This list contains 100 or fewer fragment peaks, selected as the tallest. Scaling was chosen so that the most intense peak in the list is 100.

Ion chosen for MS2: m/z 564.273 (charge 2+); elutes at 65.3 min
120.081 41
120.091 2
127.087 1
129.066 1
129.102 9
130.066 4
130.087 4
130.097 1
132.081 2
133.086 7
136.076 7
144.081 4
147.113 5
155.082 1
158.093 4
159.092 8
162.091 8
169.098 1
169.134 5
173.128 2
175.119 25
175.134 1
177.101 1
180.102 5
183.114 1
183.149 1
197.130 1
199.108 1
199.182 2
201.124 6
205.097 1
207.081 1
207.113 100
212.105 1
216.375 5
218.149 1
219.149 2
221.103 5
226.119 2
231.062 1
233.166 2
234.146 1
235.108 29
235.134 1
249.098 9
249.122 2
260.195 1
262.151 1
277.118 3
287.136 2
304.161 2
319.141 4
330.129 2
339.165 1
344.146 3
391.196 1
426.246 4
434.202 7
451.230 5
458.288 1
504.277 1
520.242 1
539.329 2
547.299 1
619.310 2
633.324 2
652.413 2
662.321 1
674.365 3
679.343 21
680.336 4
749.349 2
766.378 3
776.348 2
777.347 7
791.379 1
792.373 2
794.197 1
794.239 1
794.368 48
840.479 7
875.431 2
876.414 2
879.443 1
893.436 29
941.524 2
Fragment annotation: y1 +R 175.12; y3 +TD 391.20; y4 +L 504.28; y5 +D 619.31; y6 +F 766.38; y7 +L 879.44; b2 +[-17.0265]-QH 249.10; y1-NH3 158.09; y6-NH3 749.35; a2 221.10; imm. F 120.08
Possible peptides:
- [-17.0265]-QHLFDLTDR 65%

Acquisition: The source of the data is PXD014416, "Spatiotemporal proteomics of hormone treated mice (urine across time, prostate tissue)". Species sampled: Mus musculus. The sample: material: prostate; treatment: untreated; time: 8 weeks. Proteolytic enzyme: trypsin. Fragment spectra were generated by HCD and measured on Q Exactive.